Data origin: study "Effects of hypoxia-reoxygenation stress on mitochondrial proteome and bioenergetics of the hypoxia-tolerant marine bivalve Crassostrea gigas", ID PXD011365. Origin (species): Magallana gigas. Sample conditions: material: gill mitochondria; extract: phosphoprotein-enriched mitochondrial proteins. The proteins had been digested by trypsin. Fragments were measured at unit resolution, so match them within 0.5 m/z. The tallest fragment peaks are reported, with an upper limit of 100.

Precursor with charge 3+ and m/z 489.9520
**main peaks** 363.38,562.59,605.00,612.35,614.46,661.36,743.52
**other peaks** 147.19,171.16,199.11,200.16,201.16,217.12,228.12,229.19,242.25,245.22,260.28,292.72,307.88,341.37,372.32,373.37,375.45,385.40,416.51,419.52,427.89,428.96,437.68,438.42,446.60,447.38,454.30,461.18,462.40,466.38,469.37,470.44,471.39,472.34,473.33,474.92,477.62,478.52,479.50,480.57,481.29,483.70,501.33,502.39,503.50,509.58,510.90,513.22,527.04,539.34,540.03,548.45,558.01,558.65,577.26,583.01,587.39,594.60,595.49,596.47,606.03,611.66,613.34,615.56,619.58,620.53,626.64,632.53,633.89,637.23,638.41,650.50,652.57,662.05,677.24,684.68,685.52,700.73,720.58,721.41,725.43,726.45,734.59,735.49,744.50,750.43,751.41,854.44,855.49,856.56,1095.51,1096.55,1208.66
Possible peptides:
* APTENVLEIQLIK, confident
Modified residues: none | Calculated monoisotopic mass: 1466.8344 Da | Share of listed intensity explained: 52% | Neutral mass: 1466.834 Da | Residues the ladder does not order: A1-P2, T3-N5
Identified fragments: {"147.19": "y1", "260.28": "y2", "307.88": "y5++", "363.38": "b7++", "372.32": "y6++", "373.37": "y3", "427.89": "b8++", "501.33": "y4", "502.39": "y4 13C", "513.22": "b5", "548.45": "b10++", "605.00": "b11++", "612.35": "b6", "613.34": "b6 13C", "614.46": "y5", "615.56": "y5 13C", "650.50": "y11++", "661.36": "b12++", "725.43": "b7", "743.52": "y6", "744.50": "y6 13C", "854.44": "b8", "855.49": "b8 13C", "856.56": "y7", "1208.66": "b11"}